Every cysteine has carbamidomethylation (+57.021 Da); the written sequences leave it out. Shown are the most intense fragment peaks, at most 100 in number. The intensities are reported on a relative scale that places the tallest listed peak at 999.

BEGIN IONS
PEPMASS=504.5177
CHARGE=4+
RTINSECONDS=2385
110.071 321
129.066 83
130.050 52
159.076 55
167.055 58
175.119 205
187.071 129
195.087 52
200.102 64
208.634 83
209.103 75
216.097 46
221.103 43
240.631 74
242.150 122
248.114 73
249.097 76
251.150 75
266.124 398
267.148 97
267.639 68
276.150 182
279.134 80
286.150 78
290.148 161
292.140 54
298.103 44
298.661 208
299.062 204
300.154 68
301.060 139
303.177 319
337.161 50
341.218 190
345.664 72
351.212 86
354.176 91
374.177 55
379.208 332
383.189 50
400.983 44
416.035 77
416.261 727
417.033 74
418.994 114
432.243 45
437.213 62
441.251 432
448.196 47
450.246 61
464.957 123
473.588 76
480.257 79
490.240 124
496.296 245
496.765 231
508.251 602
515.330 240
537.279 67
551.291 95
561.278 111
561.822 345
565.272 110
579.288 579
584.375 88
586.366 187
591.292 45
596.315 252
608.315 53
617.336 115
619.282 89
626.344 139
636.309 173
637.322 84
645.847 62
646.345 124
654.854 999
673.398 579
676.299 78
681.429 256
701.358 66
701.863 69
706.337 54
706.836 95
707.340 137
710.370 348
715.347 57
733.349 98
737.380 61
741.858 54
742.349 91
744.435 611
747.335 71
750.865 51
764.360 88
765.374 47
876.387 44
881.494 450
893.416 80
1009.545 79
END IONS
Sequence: AGHLEAQGELQHASAVLQR
Match confidence: secure, 99%
Elemental formula: C85H139N29O28
Theoretical neutral mass: 2014.0344 Da
Protein: Mitotic checkpoint serine/threonine-protein kinase BUB1 (BUB1, O43683)
Neutral mass: 2014.042 Da
Order taken from the database: A1-G2
Peak labels:
ion	m/z
imm H	110.071
b2	129.066
internal-AS	159.076
y1	175.119
internal-GE	187.071
internal-GH	195.087
internal-AQ	200.102
y3^2	208.634
internal-HA	209.103
internal-LQ	242.150
b3-H2O	248.114
internal-HL	251.150
b3	266.124
y2-NH3	286.150
b6^2	290.148
internal-GEL	300.154
y2	303.177
internal-QHA	337.161
internal-VLQ	341.218
b7-NH3^2	345.664
a4	351.212
b7^2	354.176
b8-NH3^2	374.177
b4	379.208
y3	416.261
y8-H2O^2	432.243
internal-GHLE	437.213
y8^2	441.251
internal-LQHA	450.246
a5	480.257
b5-H2O	490.240
y9-NH3^2	496.765
b5	508.251
y4	515.330
a6	551.291
b6-H2O	561.278
y10^2	561.822
b6	579.288
y5	586.366
y11-H2O^2	617.336
y11^2	626.344
b12^2	636.309
y12-H2O^2	645.847
y12-NH3^2	646.345
y12^2	654.854
y6	673.398
b14-H2O^2	706.337
b14-NH3^2	706.836
b7	707.340
y13-NH3^2	710.370
b14^2	715.347
b15-H2O^2	741.858
b15-NH3^2	742.349
y7	744.435
b8-NH3	747.335
b15^2	750.865
b8	764.360
b9-NH3	876.387
y8	881.494
b9	893.416
y9	1009.545

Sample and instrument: The sample analysed here came from Homo sapiens. Fragmentation method: HCD.